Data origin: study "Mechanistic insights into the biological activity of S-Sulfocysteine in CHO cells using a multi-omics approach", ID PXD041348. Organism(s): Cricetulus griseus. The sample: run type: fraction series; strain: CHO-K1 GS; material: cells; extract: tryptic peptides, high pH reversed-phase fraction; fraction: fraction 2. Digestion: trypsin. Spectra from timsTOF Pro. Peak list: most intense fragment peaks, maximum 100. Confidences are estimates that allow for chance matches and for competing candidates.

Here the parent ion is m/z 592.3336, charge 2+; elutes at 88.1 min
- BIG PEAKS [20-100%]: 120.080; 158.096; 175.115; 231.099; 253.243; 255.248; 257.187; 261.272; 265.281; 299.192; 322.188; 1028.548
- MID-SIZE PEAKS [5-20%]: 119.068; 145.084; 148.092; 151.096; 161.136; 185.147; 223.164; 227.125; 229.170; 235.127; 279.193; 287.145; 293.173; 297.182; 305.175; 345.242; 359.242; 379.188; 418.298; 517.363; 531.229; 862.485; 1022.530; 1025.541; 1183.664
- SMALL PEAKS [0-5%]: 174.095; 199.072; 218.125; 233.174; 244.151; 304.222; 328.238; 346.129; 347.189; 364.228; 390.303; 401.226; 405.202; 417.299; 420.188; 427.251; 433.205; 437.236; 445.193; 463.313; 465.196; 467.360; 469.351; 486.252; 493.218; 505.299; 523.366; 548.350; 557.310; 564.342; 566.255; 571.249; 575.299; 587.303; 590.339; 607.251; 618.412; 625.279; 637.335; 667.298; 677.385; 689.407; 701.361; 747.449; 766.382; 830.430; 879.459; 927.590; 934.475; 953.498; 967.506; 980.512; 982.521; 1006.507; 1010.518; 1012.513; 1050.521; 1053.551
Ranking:
#1 [+304.2071]-IVTEDFR (high)
PTMs: a TMTpro tag on the N-terminus
Elemental formula: C47[13C]7H87N11[15N]2O16
Explained intensity: 20%
Bond coverage: 5 of 6
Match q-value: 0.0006
Observed mass: 1182.653 Da
Fragment matches:
120.080 → immonium F
322.188 → y2
390.303 → a1
418.298 → b1
420.188 → y3-NH3
517.363 → b2
566.255 → y4
618.412 → b3
667.298 → y5
747.449 → b4
766.382 → y6
862.485 → b5
1183.664 → prec